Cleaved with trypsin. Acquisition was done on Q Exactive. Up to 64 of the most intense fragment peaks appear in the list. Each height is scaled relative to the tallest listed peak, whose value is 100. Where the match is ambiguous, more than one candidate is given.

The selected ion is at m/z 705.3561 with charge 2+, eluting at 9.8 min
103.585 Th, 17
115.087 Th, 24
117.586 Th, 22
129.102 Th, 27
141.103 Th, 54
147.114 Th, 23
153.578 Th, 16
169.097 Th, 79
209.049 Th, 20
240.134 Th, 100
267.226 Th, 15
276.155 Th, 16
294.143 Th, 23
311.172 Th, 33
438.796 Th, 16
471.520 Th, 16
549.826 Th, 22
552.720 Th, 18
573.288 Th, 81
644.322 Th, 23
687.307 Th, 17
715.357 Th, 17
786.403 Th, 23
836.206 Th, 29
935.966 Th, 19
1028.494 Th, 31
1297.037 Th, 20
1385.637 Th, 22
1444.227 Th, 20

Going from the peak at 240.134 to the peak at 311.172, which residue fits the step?
The gap is 71.038, which matches alanine (A), residue mass 71.037.

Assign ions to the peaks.
y1 = 147.114, y2 = 276.155, y5 = 573.288, y6 = 644.322, y7 = 715.357, y8 = 786.403, y12 = 1028.494, b3 = 240.134, b4 = 311.172, y1-H2O = 129.102, a2 = 115.087, int AP-CO = 141.103, int AP = 169.097

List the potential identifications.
{"AAPAAGGGAAAAPAEEK": "high"}

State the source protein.
Multifunctional fusion protein (rplJL, A0A0K2G9H7), residues 226 to 242.

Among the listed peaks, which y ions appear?
y1, y2, y5, y6, y7, y8 and y12.